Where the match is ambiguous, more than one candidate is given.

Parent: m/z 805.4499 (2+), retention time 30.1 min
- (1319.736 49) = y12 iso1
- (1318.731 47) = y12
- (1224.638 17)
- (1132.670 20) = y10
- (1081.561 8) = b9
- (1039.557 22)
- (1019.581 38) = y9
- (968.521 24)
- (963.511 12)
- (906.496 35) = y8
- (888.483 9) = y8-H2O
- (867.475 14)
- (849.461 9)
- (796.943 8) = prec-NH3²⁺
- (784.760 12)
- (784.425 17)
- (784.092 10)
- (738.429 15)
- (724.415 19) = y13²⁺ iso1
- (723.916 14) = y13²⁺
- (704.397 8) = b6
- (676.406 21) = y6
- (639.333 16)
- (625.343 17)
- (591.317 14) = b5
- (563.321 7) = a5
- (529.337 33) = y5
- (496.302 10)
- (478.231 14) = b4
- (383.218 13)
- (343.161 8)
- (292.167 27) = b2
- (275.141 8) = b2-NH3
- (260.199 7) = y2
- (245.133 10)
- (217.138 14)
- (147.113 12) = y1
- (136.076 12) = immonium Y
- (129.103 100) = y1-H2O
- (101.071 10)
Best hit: YKGEILTEFPATLK (0.99)
Mods: none
Chemical formula: C76H120N16O22
Calculated monoisotopic mass: 1608.8763 Da
Share of listed intensity explained: 67%
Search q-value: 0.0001
From protein: Adenylosuccinate synthetase (purA, A0A1M6D4E7)
Location: 348-361
Observed mass: 1608.885 Da
Order not shown by the fragments: G3-E4, T7-E8, P10-T12
Likely interfering peptide: IM[Oxidation]LHQPLGGVQGQATEIEIHAR, 3+, precursor 805.43. Ions: 383.218: y3, 496.302: y4, 625.343: y5, 639.333: b5, 738.429: y6, 867.475: y7, 963.511: b9, 968.521: y8, 1039.557: y9, 1224.638: y11

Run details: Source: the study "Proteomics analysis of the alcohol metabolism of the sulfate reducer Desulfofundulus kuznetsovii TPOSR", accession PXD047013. The sample was taken from Desulfofundulus sp. TPOSR. Conditions of this sample: strain: TPOSR (DSM 110707); genome: GCF_011393055.1; material: cells; treatment: lactate (20 mM) as electron donor; time: mid-exponential phase. Protein digestion was performed with trypsin. Mass spectrometer Orbitrap Exploris 480, fragmentation HCD.